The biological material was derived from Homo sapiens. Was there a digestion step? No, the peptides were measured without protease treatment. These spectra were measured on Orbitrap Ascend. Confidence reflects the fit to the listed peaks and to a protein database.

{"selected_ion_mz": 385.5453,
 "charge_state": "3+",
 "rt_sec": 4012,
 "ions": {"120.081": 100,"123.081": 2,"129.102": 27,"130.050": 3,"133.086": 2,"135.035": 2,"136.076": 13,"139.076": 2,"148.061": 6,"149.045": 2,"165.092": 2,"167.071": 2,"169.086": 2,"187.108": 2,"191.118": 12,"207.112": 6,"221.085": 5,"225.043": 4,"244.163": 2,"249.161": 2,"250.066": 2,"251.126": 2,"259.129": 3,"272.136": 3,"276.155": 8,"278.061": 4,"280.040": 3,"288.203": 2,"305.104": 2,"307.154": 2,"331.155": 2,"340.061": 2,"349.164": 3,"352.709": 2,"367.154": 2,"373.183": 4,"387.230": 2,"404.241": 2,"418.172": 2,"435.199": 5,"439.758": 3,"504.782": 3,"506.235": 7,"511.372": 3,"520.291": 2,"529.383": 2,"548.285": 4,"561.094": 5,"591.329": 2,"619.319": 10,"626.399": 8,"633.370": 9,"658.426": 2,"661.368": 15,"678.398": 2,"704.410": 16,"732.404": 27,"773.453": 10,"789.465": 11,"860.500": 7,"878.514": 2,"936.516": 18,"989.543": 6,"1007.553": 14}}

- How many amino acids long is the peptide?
  It contains 9 residues.

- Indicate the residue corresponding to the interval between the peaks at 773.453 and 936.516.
  It works out to 163.063, which fits tyrosine (Y) (residue mass 163.063).

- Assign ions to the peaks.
  148.061,y1 +E
276.155,y2 +K
658.426,y5 +RLI
773.453,y6 +D
387.230,y6++
936.516,y7 +Y
130.050,y1-H2O
259.129,y2-NH3
191.118,a2
272.136,internal-DR
435.199,internal-YDR
506.235,internal-AYDR
511.372,internal-RLIK
548.285,internal-YDRL
120.081,immonium F
136.076,immonium Y

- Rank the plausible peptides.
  {"FAYDRLIKE": "confident"}

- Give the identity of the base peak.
  You are looking at immonium F at m/z 120.081, which corresponds to the immonium ion of phenylalanine.